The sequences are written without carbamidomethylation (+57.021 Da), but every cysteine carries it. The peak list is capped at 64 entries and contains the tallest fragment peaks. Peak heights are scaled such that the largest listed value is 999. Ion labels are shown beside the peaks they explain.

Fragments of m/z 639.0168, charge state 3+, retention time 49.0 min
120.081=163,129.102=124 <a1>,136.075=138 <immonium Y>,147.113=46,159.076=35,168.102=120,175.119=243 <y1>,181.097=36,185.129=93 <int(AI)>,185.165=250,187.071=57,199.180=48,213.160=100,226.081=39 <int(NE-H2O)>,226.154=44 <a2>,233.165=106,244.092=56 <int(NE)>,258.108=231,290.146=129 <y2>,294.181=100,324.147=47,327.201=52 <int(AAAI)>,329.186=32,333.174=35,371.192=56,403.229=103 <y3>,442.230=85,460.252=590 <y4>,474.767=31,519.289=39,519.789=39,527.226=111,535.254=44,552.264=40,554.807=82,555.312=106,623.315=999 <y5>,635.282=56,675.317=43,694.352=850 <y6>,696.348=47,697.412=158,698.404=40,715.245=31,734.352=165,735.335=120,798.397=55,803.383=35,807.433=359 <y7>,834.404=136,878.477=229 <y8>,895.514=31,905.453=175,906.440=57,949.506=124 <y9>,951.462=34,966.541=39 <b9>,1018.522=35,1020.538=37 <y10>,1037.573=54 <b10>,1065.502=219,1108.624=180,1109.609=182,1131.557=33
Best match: [Carbamyl]-LPIINEATAAAIAYGLDR
Estimated confidence: 0.99
Elemental formula: C85H139N23O27; Theoretical neutral mass: 1914.0211 Da; Mass error: +3.9 ppm; Intensity explained: 53%; Bond coverage: 10 of 17; Species: Homo sapiens; Order not fixed by the main ion series: L1-T8

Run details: Organism of origin: Homo sapiens. How were the ions fragmented? By HCD.